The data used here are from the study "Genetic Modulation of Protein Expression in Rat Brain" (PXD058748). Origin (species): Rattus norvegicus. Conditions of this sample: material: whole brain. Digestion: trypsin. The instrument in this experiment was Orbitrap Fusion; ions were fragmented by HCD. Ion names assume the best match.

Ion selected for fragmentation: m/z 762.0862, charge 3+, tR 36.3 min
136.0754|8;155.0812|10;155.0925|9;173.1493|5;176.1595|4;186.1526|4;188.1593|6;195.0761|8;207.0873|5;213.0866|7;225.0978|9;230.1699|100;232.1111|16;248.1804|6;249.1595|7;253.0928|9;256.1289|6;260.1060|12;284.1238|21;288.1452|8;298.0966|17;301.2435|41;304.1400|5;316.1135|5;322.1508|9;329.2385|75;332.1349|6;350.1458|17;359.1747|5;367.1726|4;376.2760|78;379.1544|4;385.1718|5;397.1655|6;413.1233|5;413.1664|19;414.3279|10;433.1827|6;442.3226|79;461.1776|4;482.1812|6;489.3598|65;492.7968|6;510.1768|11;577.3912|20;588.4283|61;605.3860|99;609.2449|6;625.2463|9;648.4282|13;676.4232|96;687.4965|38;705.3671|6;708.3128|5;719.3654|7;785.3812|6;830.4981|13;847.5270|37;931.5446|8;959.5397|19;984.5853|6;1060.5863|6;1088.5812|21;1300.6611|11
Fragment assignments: 376.2760 (y1 +K[TMT6plex]), 489.3598 (y2 +I), 588.4283 (y3 +V), 687.4965 (y4 +V), 847.5270 (y5 +C[Carbamidomethyl]), 984.5853 (y6 +H), 492.7968 (y6^2), 329.2385 (b1 +[TMT6plex]-V), 442.3226 (b2 +L), 605.3860 (b3 +Y), 676.4232 (b4 +A), 830.4981 (b6 +PG), 959.5397 (b7 +E), 1088.5812 (b8 +E), 1300.6611 (b10 +PD), 719.3654 (b11^2 +H), 301.2435 (a1), 414.3279 (a2), 577.3912 (a3), 648.4282 (a4), 931.5446 (a7), 1060.5863 (a8), 155.0812 (int. PG), 213.0866 (int. PD), 225.0978 (int. DH-CO), 232.1111 (int. C[Carbamidomethyl]V-CO), 253.0928 (int. DH), 260.1060 (int. C[Carbamidomethyl]V), 284.1238 (int. PGE), 298.0966 (int. HC[Carbamidomethyl]), 316.1135 (int. GEE), 350.1458 (int. PDH), 359.1747 (int. C[Carbamidomethyl]VV), 397.1655 (int. HC[Carbamidomethyl]V), 413.1233 (int. DHC[Carbamidomethyl]), 413.1664 (int. PGEE), 510.1768 (int. PDHC[Carbamidomethyl]), 609.2449 (int. PDHC[Carbamidomethyl]V), 625.2463 (int. PGEEPD), 708.3128 (int. PDHC[Carbamidomethyl]VV), 136.0754 (imm. Y), 230.1699 (intact tag)
Shortlist:
- [TMT6plex]-VLYAPGEEPDHC[Carbamidomethyl]VVIK[TMT6plex], 99%
Chemical formula: C98[13C]8H168N22[15N]2O29S
Theoretical neutral mass: 2283.2339 Da
From protein: Inositol-3-phosphate synthase 1 (Isyna1, Q6AYK3)
Position in protein: 369-384
Residues whose order the peaks leave open: P5-G6, P9-D10